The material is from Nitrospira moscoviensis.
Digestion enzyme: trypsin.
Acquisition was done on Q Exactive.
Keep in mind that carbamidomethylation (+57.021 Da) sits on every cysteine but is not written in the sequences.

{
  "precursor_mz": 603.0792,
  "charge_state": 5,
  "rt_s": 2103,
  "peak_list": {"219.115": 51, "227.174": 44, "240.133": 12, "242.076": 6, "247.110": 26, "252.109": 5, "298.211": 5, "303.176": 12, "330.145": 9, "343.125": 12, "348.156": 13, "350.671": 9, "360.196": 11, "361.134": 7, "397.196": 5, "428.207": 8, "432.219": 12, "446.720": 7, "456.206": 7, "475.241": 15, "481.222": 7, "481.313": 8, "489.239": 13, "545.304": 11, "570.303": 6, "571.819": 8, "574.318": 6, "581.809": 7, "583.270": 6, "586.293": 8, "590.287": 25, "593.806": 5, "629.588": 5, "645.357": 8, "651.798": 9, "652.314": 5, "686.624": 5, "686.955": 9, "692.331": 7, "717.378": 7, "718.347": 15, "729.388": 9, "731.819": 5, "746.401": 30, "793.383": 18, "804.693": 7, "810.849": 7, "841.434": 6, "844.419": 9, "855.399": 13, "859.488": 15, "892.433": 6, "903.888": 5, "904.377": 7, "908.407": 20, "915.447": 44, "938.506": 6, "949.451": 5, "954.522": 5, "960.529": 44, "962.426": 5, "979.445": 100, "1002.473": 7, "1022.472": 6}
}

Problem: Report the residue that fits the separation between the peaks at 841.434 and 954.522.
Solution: It works out to 113.088, which fits leucine or isoleucine (L/I) (residue mass 113.084).

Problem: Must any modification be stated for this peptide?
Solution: Negative.

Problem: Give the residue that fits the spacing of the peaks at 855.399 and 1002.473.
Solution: Difference 147.074, in line with phenylalanine (F) (residue mass 147.068).

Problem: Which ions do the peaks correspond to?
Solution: 360.20 (y3 +NAR), 489.24 (y4 +E), 590.29 (y5 +T), 718.35 (y6 +Q), 855.40 (y7 +H), 428.21 (y7 2+), 1002.47 (y8 +F), 583.27 (y9 2+ +Y), 651.80 (y10 2+ +H), 731.82 (y11 2+ +C), 810.85 (y13 2+ +GT), 903.89 (y15 2+ +GE), 686.62 (y17 3+ +HN), 361.13 (b4), 841.43 (b9), 954.52 (b10 +I), 350.67 (y6-H2O 2+), 242.08 (b3-H2O), 343.13 (b4-H2O), 456.21 (b5-H2O), 240.13 (int. PAA), 686.96 (y17 3+ M+1)

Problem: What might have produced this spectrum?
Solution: DSGTIKPAAIHNGEGTCHYFHQTENAR (99%)
Apparently also in the isolation window: M(ox)VTITAVAEQK/2 at m/z 603.82, with 247.11 (b2), 348.16 (b3), 574.32 (y5), 645.36 (y6), 746.40 (y7), 859.49 (y8), 960.53 (y9)